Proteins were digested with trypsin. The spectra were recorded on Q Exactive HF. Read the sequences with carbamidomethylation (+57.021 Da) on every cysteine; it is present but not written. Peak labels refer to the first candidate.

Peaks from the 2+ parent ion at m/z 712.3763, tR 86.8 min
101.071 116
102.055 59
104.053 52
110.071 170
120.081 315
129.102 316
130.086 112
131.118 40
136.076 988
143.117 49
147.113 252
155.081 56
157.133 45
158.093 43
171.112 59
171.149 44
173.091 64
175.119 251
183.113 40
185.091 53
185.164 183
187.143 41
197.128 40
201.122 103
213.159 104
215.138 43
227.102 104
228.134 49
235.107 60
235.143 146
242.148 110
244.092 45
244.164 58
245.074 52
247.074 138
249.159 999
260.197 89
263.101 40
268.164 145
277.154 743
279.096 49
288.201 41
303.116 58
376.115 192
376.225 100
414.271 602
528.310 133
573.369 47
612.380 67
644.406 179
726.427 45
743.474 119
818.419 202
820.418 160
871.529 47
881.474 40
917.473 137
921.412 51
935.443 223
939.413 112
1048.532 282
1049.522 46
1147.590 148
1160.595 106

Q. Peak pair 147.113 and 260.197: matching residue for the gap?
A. Between the peaks lies a gap of 113.084, matching leucine or isoleucine (L/I), for which the residue mass is 113.084.

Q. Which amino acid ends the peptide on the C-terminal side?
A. Lysine, symbol K.

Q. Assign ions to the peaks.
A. y1 = 147.113, y2 = 260.197, y4 = 414.271, y5 = 528.310, y7 = 820.418, y8 = 935.443, y9 = 1048.532, y10 = 1147.590, b2 = 277.154, b3 = 376.225, y1-H2O = 129.102, y1-NH3 = 130.086, a2 = 249.159, int GL-CO = 143.117, int PG = 155.081, int GL = 171.112, int LV-CO = 185.164, int LV = 213.159, int EN = 244.092, int PGL = 268.164, int DY = 279.096, immonium E = 102.055, immonium Y = 136.076, y9 isotope = 1049.522

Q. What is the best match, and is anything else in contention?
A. YLVLDYENPGLK [very high]

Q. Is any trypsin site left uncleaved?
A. None present.